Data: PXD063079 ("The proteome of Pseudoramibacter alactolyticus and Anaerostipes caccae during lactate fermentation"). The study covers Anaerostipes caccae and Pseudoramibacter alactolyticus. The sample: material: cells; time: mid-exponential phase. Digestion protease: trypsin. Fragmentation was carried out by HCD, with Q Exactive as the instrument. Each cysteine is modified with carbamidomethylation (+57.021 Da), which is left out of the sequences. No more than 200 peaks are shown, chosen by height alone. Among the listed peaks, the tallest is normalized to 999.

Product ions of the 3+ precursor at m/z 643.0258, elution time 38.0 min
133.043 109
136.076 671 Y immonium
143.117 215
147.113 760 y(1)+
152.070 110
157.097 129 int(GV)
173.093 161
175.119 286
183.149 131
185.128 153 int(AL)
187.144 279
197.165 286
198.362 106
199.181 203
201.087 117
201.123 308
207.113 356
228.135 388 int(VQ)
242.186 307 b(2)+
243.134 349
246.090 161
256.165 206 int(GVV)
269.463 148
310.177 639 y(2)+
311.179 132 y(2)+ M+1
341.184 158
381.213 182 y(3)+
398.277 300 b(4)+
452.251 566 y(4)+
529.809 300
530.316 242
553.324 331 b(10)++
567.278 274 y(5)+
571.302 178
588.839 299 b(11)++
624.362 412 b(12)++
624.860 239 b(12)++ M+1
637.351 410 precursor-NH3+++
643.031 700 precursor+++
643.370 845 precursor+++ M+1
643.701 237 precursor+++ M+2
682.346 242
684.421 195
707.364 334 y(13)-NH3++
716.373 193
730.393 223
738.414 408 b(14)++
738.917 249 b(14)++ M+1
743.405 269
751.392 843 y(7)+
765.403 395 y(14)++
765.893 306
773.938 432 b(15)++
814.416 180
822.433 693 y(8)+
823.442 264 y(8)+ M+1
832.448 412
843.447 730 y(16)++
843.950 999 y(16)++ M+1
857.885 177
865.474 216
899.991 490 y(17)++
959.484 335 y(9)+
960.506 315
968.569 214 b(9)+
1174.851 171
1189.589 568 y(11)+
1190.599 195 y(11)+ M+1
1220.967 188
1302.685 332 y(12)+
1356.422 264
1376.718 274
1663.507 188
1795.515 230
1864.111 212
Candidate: KIGVVQLTEHAALDAAYK
Posterior probability: 0.99
Modified residues: none; Theoretical neutral mass: 1926.0575 Da; Share of listed intensity explained: 65%; Bonds covered: 14 of 17; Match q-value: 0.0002; Species: Anaerostipes caccae; Residues the ladder does not order: G3-V4, V5-Q6, T8-E9